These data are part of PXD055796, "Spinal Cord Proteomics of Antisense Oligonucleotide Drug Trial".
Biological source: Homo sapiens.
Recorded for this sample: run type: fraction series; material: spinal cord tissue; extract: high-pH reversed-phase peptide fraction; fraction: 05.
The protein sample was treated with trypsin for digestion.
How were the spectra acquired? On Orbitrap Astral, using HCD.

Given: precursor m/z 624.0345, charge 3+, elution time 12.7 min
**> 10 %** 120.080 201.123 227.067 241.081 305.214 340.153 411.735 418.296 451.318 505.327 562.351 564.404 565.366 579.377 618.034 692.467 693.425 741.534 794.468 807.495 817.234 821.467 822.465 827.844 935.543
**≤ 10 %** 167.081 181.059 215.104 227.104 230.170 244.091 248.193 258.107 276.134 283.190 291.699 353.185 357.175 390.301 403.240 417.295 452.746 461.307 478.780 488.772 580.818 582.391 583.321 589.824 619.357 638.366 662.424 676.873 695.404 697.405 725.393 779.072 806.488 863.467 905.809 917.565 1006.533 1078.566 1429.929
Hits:
1) (tmtpro)-LFQELQDLQK(tmtpro) - almost certain, 99%
Modified residues: a TMTpro tag on the N-terminus and a TMTpro tag on K10 | Formula: C73[13C]14H142N16[15N]4O24 | Calculated monoisotopic mass: 1869.0857 Da | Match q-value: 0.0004 | Species: Homo sapiens | Measured neutral mass: 1869.082 Da
Marked peaks: 120.080 = immonium F | 244.091 = internal QD | 258.107 = internal QE | 276.134 = internal FQ | 305.214 = tag ion | 357.175 = internal LQD | 390.301 = a(1) | 418.296 = b(1) | 451.318 = y(1) | 562.351 = y(2)-NH3 | 565.366 = b(2) | 579.377 = y(2) | 580.818 = y(7)-NH3++ | 618.034 = prec-H2O+++ | 692.467 = y(3) | 693.425 = b(3) | 794.468 = a(4) | 807.495 = y(4) | 822.465 = b(4) | 935.543 = b(5)